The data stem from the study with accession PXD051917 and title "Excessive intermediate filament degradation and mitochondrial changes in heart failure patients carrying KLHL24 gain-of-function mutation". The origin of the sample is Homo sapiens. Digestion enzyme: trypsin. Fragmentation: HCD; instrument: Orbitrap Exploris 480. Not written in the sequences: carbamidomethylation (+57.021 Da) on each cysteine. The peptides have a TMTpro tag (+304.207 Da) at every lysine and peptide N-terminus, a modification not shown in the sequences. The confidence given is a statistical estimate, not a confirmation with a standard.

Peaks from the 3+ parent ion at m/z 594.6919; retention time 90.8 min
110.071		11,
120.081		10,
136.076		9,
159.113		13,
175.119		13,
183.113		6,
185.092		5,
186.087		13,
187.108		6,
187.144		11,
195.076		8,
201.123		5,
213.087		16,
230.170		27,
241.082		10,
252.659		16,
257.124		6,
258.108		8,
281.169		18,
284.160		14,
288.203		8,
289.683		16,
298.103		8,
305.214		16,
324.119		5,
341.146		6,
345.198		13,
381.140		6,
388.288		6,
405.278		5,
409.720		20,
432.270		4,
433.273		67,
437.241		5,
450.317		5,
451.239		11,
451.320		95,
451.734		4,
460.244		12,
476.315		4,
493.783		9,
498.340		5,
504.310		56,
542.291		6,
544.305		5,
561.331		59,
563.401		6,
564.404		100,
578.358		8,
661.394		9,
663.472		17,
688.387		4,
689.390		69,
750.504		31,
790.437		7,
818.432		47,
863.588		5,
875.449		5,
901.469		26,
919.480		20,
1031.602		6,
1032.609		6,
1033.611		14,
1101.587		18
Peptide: QAGQETLSVLK
Estimated confidence: 0.99
Formula: C66[13C]14H138N16[15N]4O24
Monoisotopic mass: 1781.0544 Da
Precursor mass error: -0.3 ppm
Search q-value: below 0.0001
Source protein: Methyltransferase HEMK2 (HEMK2, Q9Y5N5)
Position in protein: 200-210
Protein's organism: Homo sapiens
Observed mass: 1781.054 Da
Order not shown by the fragments: none
Ion assignments: y(2) at 564.40, y(1) at 451.32, b(4) at 689.39, b(1) at 433.27, b(3) at 561.33, b(2) at 504.31, b(5) at 818.43, y(4) at 750.50, b(6)-H2O at 901.47, b(6) at 919.48, b(8)-H2O at 1101.59, y(3) at 663.47, whole tag at 305.21, int(SV-CO) at 159.11, int(GQ) at 186.09, a(4) at 661.39, int(QE) at 258.11, a(5) at 790.44, int(LS-H2O) at 183.11, int(AGQ) at 257.12, int(SV) at 187.11, a(1) at 405.28, int(LS) at 201.12, b(3)-NH3 at 544.31, y(5) at 863.59, a(2) at 476.32